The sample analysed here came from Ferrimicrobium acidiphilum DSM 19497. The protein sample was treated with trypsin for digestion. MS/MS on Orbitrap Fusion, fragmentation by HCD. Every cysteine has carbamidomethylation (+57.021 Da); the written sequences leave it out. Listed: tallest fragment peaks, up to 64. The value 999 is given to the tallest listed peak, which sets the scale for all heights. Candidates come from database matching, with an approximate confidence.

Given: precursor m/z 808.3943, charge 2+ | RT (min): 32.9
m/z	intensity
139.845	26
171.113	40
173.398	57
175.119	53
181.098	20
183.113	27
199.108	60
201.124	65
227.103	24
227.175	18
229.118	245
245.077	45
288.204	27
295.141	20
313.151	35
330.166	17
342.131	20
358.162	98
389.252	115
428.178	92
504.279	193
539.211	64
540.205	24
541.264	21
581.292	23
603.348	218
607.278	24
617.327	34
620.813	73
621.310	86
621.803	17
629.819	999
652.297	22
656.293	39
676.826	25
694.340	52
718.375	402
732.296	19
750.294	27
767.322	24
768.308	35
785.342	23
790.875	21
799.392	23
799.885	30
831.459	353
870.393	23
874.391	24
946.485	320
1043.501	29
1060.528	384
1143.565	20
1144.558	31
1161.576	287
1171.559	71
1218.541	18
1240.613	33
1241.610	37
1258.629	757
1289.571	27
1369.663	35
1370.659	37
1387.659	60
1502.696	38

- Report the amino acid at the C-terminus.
  It is arginine (R).

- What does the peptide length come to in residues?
  Residues: 14.

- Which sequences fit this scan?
  LDEPTNDLDVDTLR
ID confidence: 99%

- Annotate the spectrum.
  int. PT-CO	171.113
y1+	175.119
int. PT-H2O	181.098
int. PT	199.108
a2+	201.124
int. EP	227.103
b2+	229.118
int. DE	245.077
y2+	288.204
int. PTN-H2O	295.141
int. PTN	313.151
a3+	330.166
int. DEP	342.131
b3+	358.162
y3+	389.252
int. PTND	428.178
y4+	504.279
int. PTNDL	541.264
y10++	581.292
y5+	603.348
y11-H2O++	620.813
y11-NH3++	621.310
y11++	629.819
b6-H2O+	652.297
int. PTNDLD	656.293
y12++	694.340
y6+	718.375
b7-H2O+	767.322
b7-NH3+	768.308
p-H2O++	799.392
p-NH3++	799.885
y7+	831.459
y8+	946.485
y9-NH3+	1043.501
y9+	1060.528
y10-H2O+	1143.565
y10-NH3+	1144.558
y10+	1161.576
y11-H2O+	1240.613
y11-NH3+	1241.610
y11+	1258.629
y12-H2O+	1369.663
y12-H2O+ iso1	1370.659
y13+	1502.696

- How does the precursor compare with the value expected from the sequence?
  Using the theoretical m/z of 808.3941, one obtains an error of +0.2 ppm.

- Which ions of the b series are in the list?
  b2 and b3.

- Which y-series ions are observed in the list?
  y1, y2, y3, y4, y5, y6, y7, y8, y9, y10, y11, y12 and y13.